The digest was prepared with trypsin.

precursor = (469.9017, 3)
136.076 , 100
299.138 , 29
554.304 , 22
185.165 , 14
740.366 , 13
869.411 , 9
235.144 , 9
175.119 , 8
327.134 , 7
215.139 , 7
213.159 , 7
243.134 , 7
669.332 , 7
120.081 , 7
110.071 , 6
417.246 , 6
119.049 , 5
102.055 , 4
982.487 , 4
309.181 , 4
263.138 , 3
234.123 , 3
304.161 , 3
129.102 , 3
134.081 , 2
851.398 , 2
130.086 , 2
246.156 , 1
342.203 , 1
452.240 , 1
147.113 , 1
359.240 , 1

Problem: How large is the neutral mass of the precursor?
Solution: The calculation (m/z − 1.00728) × 3 returns 1406.683 Da.

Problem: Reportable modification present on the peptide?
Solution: Yes, list deamidation on N7.

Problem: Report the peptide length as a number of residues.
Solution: 11 amino acid residues.

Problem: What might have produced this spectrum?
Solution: YYVLEAN(deam)HLER, near certain

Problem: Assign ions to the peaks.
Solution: 102.06 immonium E, 110.07 immonium H, 136.08 immonium Y, 175.12 y1, 185.17 internal VL-CO, 213.16 internal VL, 215.14 internal LE-CO, 235.14 internal YV-CO, 243.13 internal LE, 263.14 internal YV, 299.14 a2, 304.16 y2, 327.13 b2, 342.20 internal VLE, 417.25 y3, 554.30 y4, 669.33 y5, 740.37 y6, 851.40 y7-H2O, 869.41 y7, 982.49 y8